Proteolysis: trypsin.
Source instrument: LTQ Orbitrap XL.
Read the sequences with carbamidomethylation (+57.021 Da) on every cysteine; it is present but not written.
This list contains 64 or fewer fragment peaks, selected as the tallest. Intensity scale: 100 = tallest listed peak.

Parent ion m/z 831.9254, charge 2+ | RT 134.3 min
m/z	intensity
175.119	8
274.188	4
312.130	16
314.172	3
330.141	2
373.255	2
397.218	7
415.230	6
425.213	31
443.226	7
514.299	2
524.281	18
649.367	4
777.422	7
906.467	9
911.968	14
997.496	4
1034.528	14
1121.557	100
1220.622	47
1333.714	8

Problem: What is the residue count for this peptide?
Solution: It contains 16 residues.

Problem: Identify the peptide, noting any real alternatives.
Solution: GGGGTLVSQEQFEVVR
Match confidence: confident

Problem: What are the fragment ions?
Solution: 175.119 y1, 274.188 y2, 312.130 b5-H2O, 330.141 b5, 373.255 y3, 415.230 a6, 425.213 b6-H2O, 443.226 b6, 524.281 b7-H2O, 649.367 y5, 777.422 y6, 906.467 y7, 1034.528 y8, 1121.557 y9, 1220.622 y10, 1333.714 y11

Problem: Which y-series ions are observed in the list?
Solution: y1, y2, y3, y5, y6, y7, y8, y9, y10 and y11.

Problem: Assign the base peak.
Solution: The peak at m/z 1121.557 is the ion y9, which here means the last 9 residues (SQEQFEVVR), charge 1+.

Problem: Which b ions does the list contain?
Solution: b5 and b6.